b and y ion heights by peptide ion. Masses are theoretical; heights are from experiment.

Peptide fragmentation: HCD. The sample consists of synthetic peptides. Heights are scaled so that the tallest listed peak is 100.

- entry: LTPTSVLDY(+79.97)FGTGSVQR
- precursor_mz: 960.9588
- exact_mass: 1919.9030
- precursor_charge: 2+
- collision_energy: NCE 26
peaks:
175.119, int 2 = y1+
215.139, int 2 = b2+
303.178, int 3 = y2+
402.246, int 2 = y3+
413.239, int 1 = b4+
489.278, int 2 = y4+
546.299, int 4 = y5+
599.340, int 4 = b6+
647.347, int 3 = y6+
704.369, int 9 = y7+
712.424, int 2 = b7+
851.437, int 9 = y8+
853.893, int 100 = y15++
904.417, int 5 = y16++
1070.481, int 2 = b9+
1094.467, int 8 = y9+
1209.494, int 15 = y10+
1322.578, int 22 = y11+
1421.646, int 5 = y12+
1508.678, int 5 = y13+
1609.726, int 1 = y14+
1706.779, int 2 = y15+

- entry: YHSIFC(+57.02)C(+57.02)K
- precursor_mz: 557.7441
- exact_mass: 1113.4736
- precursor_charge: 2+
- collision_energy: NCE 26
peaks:
147.113, int 4 = y1+
301.130, int 80 = b2+
307.143, int 8 = y2+
388.162, int 8 = b3+
476.212, int 52 = y7++
501.246, int 1 = b4+
614.242, int 15 = y4+
648.314, int 2 = b5+
727.327, int 13 = y5+
808.345, int 3 = b6+
814.359, int 100 = y6+
951.418, int 3 = y7+
968.375, int 2 = b7+

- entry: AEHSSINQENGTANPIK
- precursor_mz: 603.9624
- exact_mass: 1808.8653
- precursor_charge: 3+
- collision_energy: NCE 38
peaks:
147.113, int 29 = y1+
201.087, int 2 = b2+
260.197, int 10 = y2+
338.146, int 42 = b3+
357.250, int 100 = y3+
370.172, int 10 = b7++
425.178, int 22 = b4+
434.201, int 5 = b8++
471.293, int 22 = y4+
512.210, int 34 = b5+
542.330, int 30 = y5+
625.294, int 29 = b6+
643.377, int 12 = y6+
700.399, int 39 = y7+
739.337, int 29 = b7+
814.442, int 46 = y8+
867.396, int 11 = b8+
943.484, int 12 = y9+
996.438, int 5 = b9+

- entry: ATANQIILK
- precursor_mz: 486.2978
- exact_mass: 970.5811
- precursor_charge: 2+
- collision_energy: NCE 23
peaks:
147.113, int 18 = y1+
173.092, int 41 = b2+
260.197, int 18 = y2+
358.172, int 3 = b4+
364.737, int 2 = y6++
373.281, int 11 = y3+
400.255, int 13 = y7++
450.779, int 25 = y8++
486.231, int 2 = b5+
486.365, int 8 = y4+
599.315, int 4 = b6+
614.424, int 11 = y5+
712.399, int 5 = b7+
728.466, int 38 = y6+
799.504, int 100 = y7+
825.483, int 3 = b8+
900.551, int 6 = y8+

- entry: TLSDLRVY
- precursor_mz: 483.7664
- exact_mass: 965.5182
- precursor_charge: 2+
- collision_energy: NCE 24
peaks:
182.081, int 2 = y1+
215.139, int 31 = b2+
302.171, int 2 = b3+
433.243, int 3 = y7++
437.251, int 2 = y3+
550.335, int 12 = y4+
665.362, int 7 = y5+
686.383, int 2 = b6+
752.394, int 100 = y6+
785.452, int 2 = b7+
865.478, int 3 = y7+